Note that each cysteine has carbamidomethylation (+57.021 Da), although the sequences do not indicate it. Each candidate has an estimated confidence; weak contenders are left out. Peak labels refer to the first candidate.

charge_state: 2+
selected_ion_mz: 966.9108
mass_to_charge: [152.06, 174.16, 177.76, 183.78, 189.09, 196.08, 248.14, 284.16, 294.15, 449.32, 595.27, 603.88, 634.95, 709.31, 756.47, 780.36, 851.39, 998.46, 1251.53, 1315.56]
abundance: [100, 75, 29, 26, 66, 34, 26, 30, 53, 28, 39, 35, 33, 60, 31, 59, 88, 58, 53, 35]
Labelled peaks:
294.15,y2
595.27,y5
709.31,y6
780.36,y7
851.39,y8
998.46,y9
1315.56,y12
189.09,b2
284.16,b3-H2O
Assignment: TSIDNSSDDFAANTAEM[Oxidation]K (prob. 90%)
Calculated mass: 1931.8055 Da
Error: +0.8 ppm
Intensity explained: 51%
Organism: Caenorhabditis elegans
Measured neutral mass: 1931.807 Da
Order taken from the database: T1-S2, I3-S6, S7-D9, T14-E16, M17-K18

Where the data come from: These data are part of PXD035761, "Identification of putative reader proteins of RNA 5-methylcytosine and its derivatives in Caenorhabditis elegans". Sample origin: Caenorhabditis elegans. Sample details: material: whole worm lysate, RNA bait pulldown; time: gravid adult; medium: NGM plates with E. coli HB101. Protein cleavage by trypsin. The mass spectrometer was Q Exactive. Peaks come from MaxQuant's processed lists, in which most multiply charged fragments are given as 1+.